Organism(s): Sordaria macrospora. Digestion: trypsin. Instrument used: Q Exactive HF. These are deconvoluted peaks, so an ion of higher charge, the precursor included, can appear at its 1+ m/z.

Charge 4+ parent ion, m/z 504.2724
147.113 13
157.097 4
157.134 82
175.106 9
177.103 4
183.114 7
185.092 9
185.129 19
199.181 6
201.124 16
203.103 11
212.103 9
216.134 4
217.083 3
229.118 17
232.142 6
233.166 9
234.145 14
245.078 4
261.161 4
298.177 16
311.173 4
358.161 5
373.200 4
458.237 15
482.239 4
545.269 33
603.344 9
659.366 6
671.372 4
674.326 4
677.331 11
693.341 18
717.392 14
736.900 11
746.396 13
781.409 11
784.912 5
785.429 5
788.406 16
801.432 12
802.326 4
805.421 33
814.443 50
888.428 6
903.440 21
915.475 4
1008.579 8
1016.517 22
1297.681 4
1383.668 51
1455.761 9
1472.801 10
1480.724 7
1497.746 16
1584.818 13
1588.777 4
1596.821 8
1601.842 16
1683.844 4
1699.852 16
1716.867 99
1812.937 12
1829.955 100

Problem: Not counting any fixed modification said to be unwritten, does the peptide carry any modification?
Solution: No, there is none to report.

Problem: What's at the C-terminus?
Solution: That is lysine (K).

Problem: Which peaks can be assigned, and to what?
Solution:
- y1, 147.113
- int. VG, 157.097
- a2, 157.134
- b2, 185.129
- int. LD-CO, 201.124
- int. PN, 212.103
- y2-H2O, 216.134
- int. DE-CO, 217.083
- int. LD, 229.118
- y2, 234.145
- int. DE, 245.078
- int. PNV, 311.173
- int. LDE, 358.161
- int. PNVGN, 482.239
- y6, 603.344
- y7, 717.392
- y13++, 736.900
- y14++, 801.432
- y8, 814.443
- y16++, 915.475
- y13-NH3, 1455.761
- y13, 1472.801
- y14-NH3, 1584.818
- y14, 1601.842
- y15-NH3, 1699.852
- y15, 1716.867
- y16-NH3, 1812.937
- y16, 1829.955

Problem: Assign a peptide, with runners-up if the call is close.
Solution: AILDEYRPNKPNVGNVSK
Probability: 0.99

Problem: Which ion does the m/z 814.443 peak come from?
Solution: m/z 814.443 is assigned as y8, that is, the last 8 residues (PNVGNVSK), charge 1+.

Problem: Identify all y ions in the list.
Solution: y1, y2, y6, y7, y8, y13, y14, y15 and y16.